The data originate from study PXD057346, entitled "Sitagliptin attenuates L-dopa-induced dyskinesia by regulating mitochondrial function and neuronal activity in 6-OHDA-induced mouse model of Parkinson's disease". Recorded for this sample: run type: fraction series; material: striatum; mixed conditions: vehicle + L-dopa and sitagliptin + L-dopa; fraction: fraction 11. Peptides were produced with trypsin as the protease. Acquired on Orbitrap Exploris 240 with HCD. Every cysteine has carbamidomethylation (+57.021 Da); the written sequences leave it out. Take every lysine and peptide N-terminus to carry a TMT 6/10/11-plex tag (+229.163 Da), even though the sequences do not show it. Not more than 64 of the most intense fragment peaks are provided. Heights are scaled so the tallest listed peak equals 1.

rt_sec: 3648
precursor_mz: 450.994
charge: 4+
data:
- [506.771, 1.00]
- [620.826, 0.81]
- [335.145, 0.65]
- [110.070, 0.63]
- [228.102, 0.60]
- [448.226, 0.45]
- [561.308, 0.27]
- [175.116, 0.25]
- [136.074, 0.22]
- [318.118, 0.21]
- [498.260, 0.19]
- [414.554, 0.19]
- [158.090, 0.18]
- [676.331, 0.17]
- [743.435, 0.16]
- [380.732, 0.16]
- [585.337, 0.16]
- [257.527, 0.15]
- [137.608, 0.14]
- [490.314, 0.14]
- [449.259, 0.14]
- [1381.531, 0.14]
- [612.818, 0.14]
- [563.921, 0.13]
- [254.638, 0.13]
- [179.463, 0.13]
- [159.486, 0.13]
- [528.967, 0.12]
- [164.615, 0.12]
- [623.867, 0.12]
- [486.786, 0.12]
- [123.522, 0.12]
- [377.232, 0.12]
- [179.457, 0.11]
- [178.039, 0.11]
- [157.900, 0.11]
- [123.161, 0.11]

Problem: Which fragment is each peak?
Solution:
506.771 → b6++
620.826 → b8++
335.145 → y2
110.070 → immonium H
448.226 → y3
561.308 → y4
175.116 → y1
318.118 → y2-NH3
498.260 → b6-NH3++
158.090 → y1-NH3
676.331 → y5
380.732 → b4++
490.314 → b2
449.259 → b5++
377.232 → b1

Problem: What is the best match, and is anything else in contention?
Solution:
1) FLNRHDLDLICR	99%

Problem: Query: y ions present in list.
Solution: y1, y2, y3, y4 and y5.